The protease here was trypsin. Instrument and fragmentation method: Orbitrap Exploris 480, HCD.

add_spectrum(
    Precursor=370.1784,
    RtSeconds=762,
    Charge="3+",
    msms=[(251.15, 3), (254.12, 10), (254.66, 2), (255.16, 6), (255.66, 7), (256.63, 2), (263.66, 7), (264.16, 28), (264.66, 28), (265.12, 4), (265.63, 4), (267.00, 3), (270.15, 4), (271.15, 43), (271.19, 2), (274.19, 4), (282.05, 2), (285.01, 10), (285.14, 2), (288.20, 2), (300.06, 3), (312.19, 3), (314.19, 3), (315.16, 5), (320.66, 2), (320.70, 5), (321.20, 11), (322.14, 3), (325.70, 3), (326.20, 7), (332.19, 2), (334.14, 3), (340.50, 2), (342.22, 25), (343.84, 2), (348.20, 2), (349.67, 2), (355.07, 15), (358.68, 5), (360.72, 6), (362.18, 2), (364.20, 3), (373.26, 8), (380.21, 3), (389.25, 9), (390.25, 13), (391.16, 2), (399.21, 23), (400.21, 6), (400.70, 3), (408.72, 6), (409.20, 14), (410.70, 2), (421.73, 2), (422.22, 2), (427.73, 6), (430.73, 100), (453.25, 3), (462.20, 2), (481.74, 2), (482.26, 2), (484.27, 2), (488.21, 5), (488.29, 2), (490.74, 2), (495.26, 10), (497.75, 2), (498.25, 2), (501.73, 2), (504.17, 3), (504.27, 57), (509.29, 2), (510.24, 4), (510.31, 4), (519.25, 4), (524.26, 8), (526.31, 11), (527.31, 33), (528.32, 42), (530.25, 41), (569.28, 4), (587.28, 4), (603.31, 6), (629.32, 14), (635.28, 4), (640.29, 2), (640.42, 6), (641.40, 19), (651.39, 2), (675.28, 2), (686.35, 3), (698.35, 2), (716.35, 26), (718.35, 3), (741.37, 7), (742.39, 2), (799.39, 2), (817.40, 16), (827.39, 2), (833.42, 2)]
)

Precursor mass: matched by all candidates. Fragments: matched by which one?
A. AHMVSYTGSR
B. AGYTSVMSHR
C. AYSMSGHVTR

Candidate B: AGYTSVMSHR. Matching b and y ions: 1 for A, 11 for B and 2 for C.

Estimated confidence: 99%
Peak annotations:
m/z 530.25: y4
m/z 716.35: y6
m/z 399.21: y3
m/z 817.40: y7
m/z 409.20: y7²⁺
m/z 629.32: y5
m/z 358.68: y6²⁺
m/z 315.16: y5²⁺
m/z 519.25: y9²⁺
m/z 265.63: y4²⁺
m/z 510.24: y9-H2O²⁺
m/z 322.14: GYT internal
m/z 481.74: y8-H2O²⁺
m/z 462.20: b5-H2O
m/z 490.74: y8²⁺
m/z 698.35: y6-H2O
m/z 349.67: y6-H2O²⁺
m/z 799.39: y7-H2O